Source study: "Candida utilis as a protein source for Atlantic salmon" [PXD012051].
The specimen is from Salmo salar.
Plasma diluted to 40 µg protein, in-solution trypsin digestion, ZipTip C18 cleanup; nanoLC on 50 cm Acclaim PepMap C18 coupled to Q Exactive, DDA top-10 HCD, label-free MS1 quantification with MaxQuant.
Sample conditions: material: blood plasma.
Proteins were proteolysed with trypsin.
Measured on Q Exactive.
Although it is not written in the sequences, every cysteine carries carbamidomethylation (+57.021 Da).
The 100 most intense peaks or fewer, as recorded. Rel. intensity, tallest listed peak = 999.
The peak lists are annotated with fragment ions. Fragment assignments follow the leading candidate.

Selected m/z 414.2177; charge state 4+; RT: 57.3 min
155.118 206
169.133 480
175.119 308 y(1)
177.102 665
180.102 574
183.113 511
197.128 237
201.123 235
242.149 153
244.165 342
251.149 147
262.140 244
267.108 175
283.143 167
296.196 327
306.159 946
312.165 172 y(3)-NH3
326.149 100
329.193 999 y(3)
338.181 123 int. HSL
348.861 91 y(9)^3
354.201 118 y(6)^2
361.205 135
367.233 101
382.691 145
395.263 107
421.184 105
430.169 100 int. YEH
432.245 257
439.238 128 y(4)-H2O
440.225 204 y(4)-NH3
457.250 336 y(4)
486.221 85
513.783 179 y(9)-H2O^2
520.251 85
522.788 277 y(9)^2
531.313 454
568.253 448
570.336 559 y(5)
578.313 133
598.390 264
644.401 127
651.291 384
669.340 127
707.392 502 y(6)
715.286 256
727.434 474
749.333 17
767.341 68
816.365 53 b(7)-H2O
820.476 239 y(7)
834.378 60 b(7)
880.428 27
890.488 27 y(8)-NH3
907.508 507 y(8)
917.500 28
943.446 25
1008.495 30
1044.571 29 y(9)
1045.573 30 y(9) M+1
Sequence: LGFYEHSLHLQPGR (confidence 99%)
Modified residues: none; Elemental formula: C76H112N22O20; Theoretical neutral mass: 1652.8423 Da; Precursor error: -0.4 ppm; Matched intensity: 35%; Cleavages seen: 8 of 13; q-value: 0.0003; Neutral mass: 1652.842 Da